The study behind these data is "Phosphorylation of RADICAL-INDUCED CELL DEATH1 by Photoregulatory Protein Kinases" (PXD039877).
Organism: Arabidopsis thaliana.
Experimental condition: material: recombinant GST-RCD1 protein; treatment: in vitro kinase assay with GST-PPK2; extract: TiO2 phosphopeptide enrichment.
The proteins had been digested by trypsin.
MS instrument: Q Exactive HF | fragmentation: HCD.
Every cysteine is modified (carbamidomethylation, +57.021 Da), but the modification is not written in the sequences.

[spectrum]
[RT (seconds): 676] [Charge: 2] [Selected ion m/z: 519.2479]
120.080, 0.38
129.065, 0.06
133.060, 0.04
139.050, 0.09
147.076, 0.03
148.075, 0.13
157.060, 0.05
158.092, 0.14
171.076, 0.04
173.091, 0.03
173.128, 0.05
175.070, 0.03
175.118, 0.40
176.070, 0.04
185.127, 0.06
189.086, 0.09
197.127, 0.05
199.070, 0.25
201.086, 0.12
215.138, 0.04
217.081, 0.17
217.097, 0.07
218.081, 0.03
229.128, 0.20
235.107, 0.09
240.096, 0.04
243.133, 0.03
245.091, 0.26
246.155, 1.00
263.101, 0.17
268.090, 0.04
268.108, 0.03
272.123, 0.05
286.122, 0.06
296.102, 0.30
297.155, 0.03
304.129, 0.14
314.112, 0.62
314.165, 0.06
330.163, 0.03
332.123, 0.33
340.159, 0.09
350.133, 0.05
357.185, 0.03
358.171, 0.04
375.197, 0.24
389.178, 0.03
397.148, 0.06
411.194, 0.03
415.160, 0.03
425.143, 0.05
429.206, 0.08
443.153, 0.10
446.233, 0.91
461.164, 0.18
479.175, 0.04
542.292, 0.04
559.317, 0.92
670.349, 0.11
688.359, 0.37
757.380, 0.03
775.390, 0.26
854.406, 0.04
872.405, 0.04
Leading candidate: (fo)-FSSEIAEAR (80%); FS(fo)SEIAEAR (10%)
The site of the modification is ambiguous.
Observed mass: 1036.481 Da
Ion assignments, assuming the first:
- 120.08: Imm-F
- 147.08: internal SS-28
- 148.08: a1
- 157.06: internal SS-18
- 158.09: y1-17
- 173.09: internal AE-28
- 175.07: internal SS
- 175.12: y1
- 176.07: b1
- 185.13: internal IA
- 189.09: internal SE-28
- 199.07: internal SE-18
- 201.09: internal AE
- 215.14: internal EI-28
- 217.08: internal SE
- 229.13: y2-17
- 235.11: a2
- 243.13: internal EI
- 245.09: b2-18
- 246.16: y2
- 263.10: b2
- 272.12: internal AEA
- 330.16: internal SEI
- 332.12: b3-18
- 350.13: b3
- 357.19: y3-18
- 358.17: y3-17
- 375.20: y3
- 429.21: y4-17
- 446.23: y4
- 461.16: b4-18
- 479.18: b4
- 542.29: y5-17
- 559.32: y5
- 670.35: y6-18
- 688.36: y6
- 757.38: y7-18
- 775.39: y7